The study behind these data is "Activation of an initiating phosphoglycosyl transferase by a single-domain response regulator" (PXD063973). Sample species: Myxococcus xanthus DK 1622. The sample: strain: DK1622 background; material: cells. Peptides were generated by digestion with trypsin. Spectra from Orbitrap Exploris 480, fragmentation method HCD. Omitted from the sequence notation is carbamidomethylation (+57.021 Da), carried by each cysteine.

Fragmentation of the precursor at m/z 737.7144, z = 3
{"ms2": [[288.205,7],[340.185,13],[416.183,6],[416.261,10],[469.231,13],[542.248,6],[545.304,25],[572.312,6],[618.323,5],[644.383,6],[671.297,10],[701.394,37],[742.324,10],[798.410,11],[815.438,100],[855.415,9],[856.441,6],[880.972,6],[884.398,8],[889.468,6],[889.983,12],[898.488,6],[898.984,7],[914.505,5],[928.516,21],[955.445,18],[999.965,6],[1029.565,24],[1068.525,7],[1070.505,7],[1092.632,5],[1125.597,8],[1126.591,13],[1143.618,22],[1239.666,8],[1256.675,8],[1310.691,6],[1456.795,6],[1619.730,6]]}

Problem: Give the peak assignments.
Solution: y2 +LR = 288.205, y3 +Q = 416.261, y4 +E = 545.304, y5 +V = 644.383, y6 +G = 701.394, y7 +N = 815.438, y8 +L = 928.516, y9 +T = 1029.565, y10 +N = 1143.618, y10^2 = 572.312, y11 +L = 1256.675, y13 +EA = 1456.795, y16^2 +PLE = 898.488, b4 = 416.183, b8 = 884.398, b9 +A = 955.445, b10 +L = 1068.525, y7-NH3 = 798.410, y10-H2O = 1125.597, y10-NH3 = 1126.591, y11-NH3 = 1239.666, y12-NH3 = 1310.691, y16-H2O^2 = 889.468, y16-NH3^2 = 889.983, internal-PLE = 340.185, internal-PLEE = 469.231, y16^2 iso1 = 898.984

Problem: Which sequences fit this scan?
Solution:
1. NVSDPLEEALNTLNGVEQLR (99%)

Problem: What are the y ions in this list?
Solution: y2, y3, y4, y5, y6, y7, y8, y9, y10, y11, y13 and y16.

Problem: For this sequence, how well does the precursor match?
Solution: A theoretical m/z of 737.7132 puts the error at +1.6 ppm.

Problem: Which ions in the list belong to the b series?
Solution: b4, b8, b9 and b10.

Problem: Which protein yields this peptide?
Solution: RND transporter, hydrophobe/amphiphile efflux-1 (HAE1) family (MXAN_2967, Q1D847), residues 60 to 79.